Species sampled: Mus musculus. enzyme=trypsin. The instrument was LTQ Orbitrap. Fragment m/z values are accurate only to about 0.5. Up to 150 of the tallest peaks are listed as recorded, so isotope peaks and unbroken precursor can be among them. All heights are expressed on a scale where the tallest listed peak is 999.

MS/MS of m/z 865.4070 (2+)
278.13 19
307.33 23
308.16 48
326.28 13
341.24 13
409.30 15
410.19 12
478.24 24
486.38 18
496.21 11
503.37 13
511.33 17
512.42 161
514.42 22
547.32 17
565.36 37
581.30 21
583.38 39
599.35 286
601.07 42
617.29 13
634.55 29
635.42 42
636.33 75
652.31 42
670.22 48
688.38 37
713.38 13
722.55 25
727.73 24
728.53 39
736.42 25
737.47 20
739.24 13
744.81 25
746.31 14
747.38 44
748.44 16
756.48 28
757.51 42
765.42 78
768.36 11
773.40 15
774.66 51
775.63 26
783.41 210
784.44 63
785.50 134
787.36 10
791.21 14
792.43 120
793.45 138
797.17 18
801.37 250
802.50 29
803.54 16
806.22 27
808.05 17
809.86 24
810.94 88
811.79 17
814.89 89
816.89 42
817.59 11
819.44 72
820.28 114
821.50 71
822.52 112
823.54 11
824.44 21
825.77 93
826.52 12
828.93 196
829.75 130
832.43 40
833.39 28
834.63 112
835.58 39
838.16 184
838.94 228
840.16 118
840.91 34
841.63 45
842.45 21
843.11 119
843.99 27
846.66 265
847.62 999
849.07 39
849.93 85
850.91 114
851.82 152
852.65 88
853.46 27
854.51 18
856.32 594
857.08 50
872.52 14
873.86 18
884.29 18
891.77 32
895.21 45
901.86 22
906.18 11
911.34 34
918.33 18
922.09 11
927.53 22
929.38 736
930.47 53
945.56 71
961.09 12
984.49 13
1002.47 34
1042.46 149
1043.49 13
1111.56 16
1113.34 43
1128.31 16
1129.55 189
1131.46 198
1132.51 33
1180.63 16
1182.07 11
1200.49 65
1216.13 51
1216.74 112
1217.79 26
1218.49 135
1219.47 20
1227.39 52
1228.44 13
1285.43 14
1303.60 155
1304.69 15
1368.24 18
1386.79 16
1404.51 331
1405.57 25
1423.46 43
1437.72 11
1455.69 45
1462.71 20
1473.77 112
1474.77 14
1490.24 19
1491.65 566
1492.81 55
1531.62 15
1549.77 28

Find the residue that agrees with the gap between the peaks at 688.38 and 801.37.
Here the gap is 112.99, a match for leucine or isoleucine (L/I) with its residue mass of 113.08.

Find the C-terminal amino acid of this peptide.
Arginine, R.

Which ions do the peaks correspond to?
308.16 [b3-H2O], 512.42 [y4], 565.36 [y11 2+], 581.30 [y5-H2O], 599.35 [y5], 652.31 [y13 2+], 670.22 [b7-H2O], 688.38 [b7], 783.41 [b8-H2O], 784.44 [b8-H2O isotope], 785.50 [y7], 801.37 [b8], 802.50 [b8 isotope], 814.89 [y16 2+], 856.32 [precursor-H2O 2+], 911.34 [y9-H2O], 929.38 [y9], 930.47 [y9 isotope], 1002.47 [b11], 1042.46 [y10], 1043.49 [y10 isotope], 1129.55 [y11], 1131.46 [b12], 1132.51 [b12 isotope], 1200.49 [b13-H2O], 1216.74 [y12], 1217.79 [y12 isotope], 1218.49 [b13], 1219.47 [b13 isotope], 1303.60 [y13], 1304.69 [y13 isotope], 1404.51 [y14], 1405.57 [y14 isotope], 1491.65 [y15], 1492.81 [y15 isotope], 1549.77 [b16]

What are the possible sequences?
THSTSSSIGSGESPFSR[Label:13C(6)]
Match probability: 99%
Other candidates: none close

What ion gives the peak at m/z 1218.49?
The ion at m/z 1218.49 is b13, corresponding to the first 13 residues (THSTSSSIGSGES), charge 1+.

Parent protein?
Protein NDRG3 (Ndrg3, Q9QYF9), residues 329 to 345.